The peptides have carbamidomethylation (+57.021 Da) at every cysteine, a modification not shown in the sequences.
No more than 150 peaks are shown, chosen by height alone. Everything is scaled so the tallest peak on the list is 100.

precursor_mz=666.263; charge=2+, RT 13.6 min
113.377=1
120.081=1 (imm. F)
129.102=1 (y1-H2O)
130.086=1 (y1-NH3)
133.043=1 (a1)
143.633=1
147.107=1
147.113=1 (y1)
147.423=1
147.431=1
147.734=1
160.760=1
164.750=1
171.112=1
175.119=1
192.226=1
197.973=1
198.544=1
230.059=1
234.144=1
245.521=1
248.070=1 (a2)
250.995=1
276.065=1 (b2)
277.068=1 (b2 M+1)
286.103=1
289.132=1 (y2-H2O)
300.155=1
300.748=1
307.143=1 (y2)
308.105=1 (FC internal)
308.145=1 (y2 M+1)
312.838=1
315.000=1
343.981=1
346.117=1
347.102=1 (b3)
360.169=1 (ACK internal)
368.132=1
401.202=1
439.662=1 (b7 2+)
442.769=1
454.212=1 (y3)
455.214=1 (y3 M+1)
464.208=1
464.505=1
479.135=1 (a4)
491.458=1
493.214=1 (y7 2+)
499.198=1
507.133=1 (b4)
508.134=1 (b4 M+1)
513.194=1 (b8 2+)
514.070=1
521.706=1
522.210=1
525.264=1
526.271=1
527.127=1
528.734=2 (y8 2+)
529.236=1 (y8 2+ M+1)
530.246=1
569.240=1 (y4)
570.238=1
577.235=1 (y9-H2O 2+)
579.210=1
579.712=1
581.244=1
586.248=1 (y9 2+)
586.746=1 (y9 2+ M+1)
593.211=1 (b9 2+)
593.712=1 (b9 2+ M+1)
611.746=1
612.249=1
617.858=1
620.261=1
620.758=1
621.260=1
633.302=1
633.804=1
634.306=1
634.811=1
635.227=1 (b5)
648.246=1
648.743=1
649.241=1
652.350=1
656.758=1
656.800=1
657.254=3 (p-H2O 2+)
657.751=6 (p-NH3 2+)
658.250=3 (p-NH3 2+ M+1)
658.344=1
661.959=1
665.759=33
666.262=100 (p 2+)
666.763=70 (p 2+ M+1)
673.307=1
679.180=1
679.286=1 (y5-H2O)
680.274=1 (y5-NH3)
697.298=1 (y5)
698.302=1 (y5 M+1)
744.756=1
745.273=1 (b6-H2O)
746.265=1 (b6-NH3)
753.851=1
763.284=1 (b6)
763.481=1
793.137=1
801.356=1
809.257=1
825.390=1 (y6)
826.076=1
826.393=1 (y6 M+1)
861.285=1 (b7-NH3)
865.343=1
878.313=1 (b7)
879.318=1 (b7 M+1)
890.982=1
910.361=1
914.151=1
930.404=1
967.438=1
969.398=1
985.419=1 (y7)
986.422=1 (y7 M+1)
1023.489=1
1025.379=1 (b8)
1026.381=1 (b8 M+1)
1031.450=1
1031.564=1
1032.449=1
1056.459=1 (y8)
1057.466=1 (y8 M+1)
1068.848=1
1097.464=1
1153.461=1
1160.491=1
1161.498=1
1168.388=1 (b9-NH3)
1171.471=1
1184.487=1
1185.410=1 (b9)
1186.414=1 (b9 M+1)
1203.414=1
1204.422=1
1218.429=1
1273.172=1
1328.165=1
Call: CDACKQDFCK [99%]
Modified residues: only the fixed ones
Elemental formula: C52H82N16O19S3
Calculated monoisotopic mass: 1330.5104 Da
Intensity explained: 81%
Bonds covered: 9 of 9
Order not shown by the fragments: none

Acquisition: Fragmentation was done with HCD. Sample: chemically synthesised peptides.